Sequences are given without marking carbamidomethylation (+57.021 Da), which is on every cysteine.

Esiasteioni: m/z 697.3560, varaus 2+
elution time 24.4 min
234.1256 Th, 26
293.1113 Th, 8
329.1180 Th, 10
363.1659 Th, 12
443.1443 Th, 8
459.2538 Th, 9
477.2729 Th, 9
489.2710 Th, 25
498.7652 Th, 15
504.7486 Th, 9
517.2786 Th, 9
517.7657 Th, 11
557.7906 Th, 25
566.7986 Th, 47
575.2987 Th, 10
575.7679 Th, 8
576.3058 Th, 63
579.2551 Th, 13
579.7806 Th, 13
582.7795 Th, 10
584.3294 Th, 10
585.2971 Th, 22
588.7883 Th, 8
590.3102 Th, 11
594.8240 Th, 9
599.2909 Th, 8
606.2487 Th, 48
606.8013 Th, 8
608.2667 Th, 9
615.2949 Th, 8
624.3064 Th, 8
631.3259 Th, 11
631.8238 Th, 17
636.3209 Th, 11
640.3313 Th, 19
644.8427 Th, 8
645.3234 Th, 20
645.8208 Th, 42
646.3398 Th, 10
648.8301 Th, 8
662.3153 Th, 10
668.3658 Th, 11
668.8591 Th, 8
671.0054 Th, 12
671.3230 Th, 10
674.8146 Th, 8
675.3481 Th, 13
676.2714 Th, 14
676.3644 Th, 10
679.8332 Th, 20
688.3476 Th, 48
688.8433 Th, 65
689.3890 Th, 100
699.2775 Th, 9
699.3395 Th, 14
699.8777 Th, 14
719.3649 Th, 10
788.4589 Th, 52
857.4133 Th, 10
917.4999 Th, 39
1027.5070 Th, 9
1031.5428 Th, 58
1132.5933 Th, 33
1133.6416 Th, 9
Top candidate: NFTNEVISGERK
Estimated confidence: high
Elemental formula: C59H96N18O21; Bond coverage: 9 of 11; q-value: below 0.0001; Observed mass: 1392.697 Da; Stretches of unproven order: G9-R11
Fragment annotation:
234.1256 Th, 26 "a2"
293.1113 Th, 8 "none"
329.1180 Th, 10 "none"
363.1659 Th, 12 "b3"
443.1443 Th, 8 "none"
459.2538 Th, 9 "y8²⁺"
477.2729 Th, 9 "none"
489.2710 Th, 25 "y4"
498.7652 Th, 15 "none"
504.7486 Th, 9 "none"
517.2786 Th, 9 "none"
517.7657 Th, 11 "none"
557.7906 Th, 25 "y10-H2O²⁺"
566.7986 Th, 47 "y10²⁺"
575.2987 Th, 10 "none"
575.7679 Th, 8 "none"
576.3058 Th, 63 "y5"
579.2551 Th, 13 "none"
579.7806 Th, 13 "none"
582.7795 Th, 10 "none"
584.3294 Th, 10 "none"
585.2971 Th, 22 "none"
588.7883 Th, 8 "none"
590.3102 Th, 11 "none"
594.8240 Th, 9 "none"
599.2909 Th, 8 "none"
606.2487 Th, 48 "b5"
606.8013 Th, 8 "none"
608.2667 Th, 9 "none"
615.2949 Th, 8 "b11-H2O²⁺"
624.3064 Th, 8 "b11²⁺"
631.3259 Th, 11 "y11-H2O²⁺"
631.8238 Th, 17 "y11-NH3²⁺"
636.3209 Th, 11 "none"
640.3313 Th, 19 "y11²⁺"
644.8427 Th, 8 "none"
645.3234 Th, 20 "none"
645.8208 Th, 42 "none"
646.3398 Th, 10 "none"
648.8301 Th, 8 "none"
662.3153 Th, 10 "none"
668.3658 Th, 11 "none"
668.8591 Th, 8 "none"
671.0054 Th, 12 "none"
671.3230 Th, 10 "none"
674.8146 Th, 8 "none"
675.3481 Th, 13 "none"
676.2714 Th, 14 "none"
676.3644 Th, 10 "none"
679.8332 Th, 20 "none"
688.3476 Th, 48 "prec-H2O²⁺"
688.8433 Th, 65 "prec-NH3²⁺"
689.3890 Th, 100 "y6"
699.2775 Th, 9 "none"
699.3395 Th, 14 "none"
699.8777 Th, 14 "none"
719.3649 Th, 10 "none"
788.4589 Th, 52 "y7"
857.4133 Th, 10 "none"
917.4999 Th, 39 "y8"
1027.5070 Th, 9 "none"
1031.5428 Th, 58 "y9"
1132.5933 Th, 33 "y10"
1133.6416 Th, 9 "none"

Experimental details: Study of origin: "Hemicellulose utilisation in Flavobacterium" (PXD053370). In terms of species, the sample is from Flavobacterium sp. F52. Recorded for this sample: material: whole cells; medium: minimal A medium with glucose. Digest: trypsin. The instrument was Orbitrap Fusion.